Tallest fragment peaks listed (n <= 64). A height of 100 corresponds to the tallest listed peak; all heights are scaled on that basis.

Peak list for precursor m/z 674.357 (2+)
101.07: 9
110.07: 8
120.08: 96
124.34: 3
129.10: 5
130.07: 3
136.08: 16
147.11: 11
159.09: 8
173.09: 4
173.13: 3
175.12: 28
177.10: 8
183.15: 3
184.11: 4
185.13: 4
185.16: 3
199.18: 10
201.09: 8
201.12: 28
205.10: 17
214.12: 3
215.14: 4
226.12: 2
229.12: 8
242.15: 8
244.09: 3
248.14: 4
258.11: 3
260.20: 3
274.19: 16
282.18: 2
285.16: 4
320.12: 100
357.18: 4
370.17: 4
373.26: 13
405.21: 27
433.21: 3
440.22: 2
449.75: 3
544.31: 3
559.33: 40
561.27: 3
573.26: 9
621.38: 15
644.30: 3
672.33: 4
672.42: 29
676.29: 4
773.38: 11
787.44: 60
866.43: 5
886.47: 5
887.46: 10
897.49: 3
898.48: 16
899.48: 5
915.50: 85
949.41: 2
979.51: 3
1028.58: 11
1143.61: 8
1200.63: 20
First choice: FGDIQDIWVVR 0.99
Molecular formula: C63H94N16O17 | Monoisotopic mass: 1346.6983 Da | Explained intensity: 77% | Cleavages seen: 10 of 10 | Source protein: RNA-binding protein 45 (RBM45, Q8IUH3) | Residues: 48-58 | Protein's organism: Homo sapiens | Neutral mass: 1346.699 Da | Order not fixed by the main ion series: none
Peak assignments:
| m/z | ion |
|---|---|
| 320.12 | b3 |
| 120.08 | imm(F) |
| 915.50 | y7 |
| 787.44 | y6 |
| 559.33 | y4 |
| 672.42 | y5 |
| 201.12 | int DI-CO |
| 175.12 | y1 |
| 405.21 | a4 |
| 1200.63 | y10 |
| 205.10 | b2 |
| 274.19 | y2 |
| 898.48 | y7-NH3 |
| 373.26 | y3 |
| 1028.58 | y8 |
| 101.07 | imm(Q) |
| 1143.61 | y9 |
| 177.10 | a2 |
| 159.09 | imm(W) |
| 229.12 | int DI |
| 242.15 | int IQ |
| 357.18 | int DIQ |
| 676.29 | b6 |
| 433.21 | b4 |
| 897.49 | y7-H2O |
| 561.27 | b5 |
| 244.09 | int QD |

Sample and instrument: The sample originates from Homo sapiens. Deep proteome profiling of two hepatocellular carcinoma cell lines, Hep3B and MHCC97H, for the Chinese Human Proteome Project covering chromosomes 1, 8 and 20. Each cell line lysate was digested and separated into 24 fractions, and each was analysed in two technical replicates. The sample: run type: fraction series; strain: MHCC97H; material: cells; health: hepatocellular carcinoma; method: Q Exactive, data-dependent LC-MS/MS; fraction: fraction 13. Fragmentation method: HCD.